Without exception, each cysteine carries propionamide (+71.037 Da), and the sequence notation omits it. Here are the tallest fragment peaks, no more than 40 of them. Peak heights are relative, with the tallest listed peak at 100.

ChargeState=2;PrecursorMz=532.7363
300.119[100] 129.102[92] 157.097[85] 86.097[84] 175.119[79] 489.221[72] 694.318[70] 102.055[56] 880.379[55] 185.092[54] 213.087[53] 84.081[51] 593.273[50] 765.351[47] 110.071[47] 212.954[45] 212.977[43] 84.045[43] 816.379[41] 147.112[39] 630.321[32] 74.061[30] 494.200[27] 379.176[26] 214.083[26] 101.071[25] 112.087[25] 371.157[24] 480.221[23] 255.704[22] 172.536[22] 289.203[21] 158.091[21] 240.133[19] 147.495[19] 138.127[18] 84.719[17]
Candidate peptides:
1. SPDATVDM[Oxidation]GR (0.99)
Modified residues: oxidation on M8
Formula: C41H69N13O18S
Error: -2.2 ppm
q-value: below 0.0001
Neutral mass: 1063.458 Da
Stretches of unproven order: M8-G9
Peaks accounted for:
300.119[100] [b3] 129.102[92] [?] 157.097[85] [a2] 86.097[84] [?] 175.119[79] [y1] 489.221[72] [y9^2] 694.318[70] [y6] 102.055[56] [?] 880.379[55] [y8] 185.092[54] [b2] 213.087[53] [int. PD] 84.081[51] [?] 593.273[50] [y5] 765.351[47] [y7] 110.071[47] [?] 212.954[45] [?] 212.977[43] [?] 84.045[43] [?] 816.379[41] [y8-CH4SO] 147.112[39] [?] 630.321[32] [y6-CH4SO] 74.061[30] [Imm-T] 494.200[27] [y4] 379.176[26] [y3] 214.083[26] [?] 101.071[25] [?] 112.087[25] [Imm-R-NH3] 371.157[24] [b4] 480.221[23] [y9-H2O^2] 255.704[22] [?] 172.536[22] [?] 289.203[21] [?] 158.091[21] [y1-NH3] 240.133[19] [?] 147.495[19] [?] 138.127[18] [?] 84.719[17] [?]

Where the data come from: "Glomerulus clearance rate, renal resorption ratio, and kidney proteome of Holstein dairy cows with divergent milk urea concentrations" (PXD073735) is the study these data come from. Taxon: Bos taurus. Proteolysis: trypsin. What were the spectra measured on? Q Exactive HF.